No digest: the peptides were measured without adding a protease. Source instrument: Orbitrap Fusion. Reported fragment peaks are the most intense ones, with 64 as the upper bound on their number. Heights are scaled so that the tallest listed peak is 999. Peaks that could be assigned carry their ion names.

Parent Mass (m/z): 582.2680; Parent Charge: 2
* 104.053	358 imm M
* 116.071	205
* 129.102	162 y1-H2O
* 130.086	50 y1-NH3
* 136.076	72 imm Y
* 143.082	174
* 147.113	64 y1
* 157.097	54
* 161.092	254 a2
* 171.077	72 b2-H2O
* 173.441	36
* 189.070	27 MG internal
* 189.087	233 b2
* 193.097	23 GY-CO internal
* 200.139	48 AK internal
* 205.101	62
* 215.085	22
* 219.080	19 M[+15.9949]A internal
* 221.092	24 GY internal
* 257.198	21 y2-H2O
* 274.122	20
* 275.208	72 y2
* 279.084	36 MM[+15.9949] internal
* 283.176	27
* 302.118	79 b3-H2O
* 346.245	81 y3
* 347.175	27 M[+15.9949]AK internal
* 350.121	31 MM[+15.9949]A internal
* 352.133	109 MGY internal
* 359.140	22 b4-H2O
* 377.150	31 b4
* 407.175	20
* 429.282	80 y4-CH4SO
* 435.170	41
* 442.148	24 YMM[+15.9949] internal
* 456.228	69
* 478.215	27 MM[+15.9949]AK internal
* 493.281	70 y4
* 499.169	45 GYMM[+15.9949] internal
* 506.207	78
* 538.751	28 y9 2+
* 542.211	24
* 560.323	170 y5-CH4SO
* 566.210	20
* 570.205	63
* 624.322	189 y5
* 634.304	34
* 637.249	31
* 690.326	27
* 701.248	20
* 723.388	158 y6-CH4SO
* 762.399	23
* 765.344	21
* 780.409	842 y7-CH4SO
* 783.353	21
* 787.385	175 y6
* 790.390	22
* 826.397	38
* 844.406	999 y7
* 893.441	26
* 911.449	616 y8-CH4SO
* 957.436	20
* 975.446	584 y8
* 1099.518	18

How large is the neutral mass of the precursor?
Take the m/z, subtract 1.00728, multiply what remains by 2, and you get 1162.521 Da.

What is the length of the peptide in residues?
10 residues in total.

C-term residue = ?
Residue: lysine (K).

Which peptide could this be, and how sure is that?
1) STMGYMM[+15.9949]AKK (prob. 95%)

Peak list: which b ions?
b2 and b4.

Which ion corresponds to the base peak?
m/z 844.406: y7, the last 7 residues (GYMMAKK), charge 1+.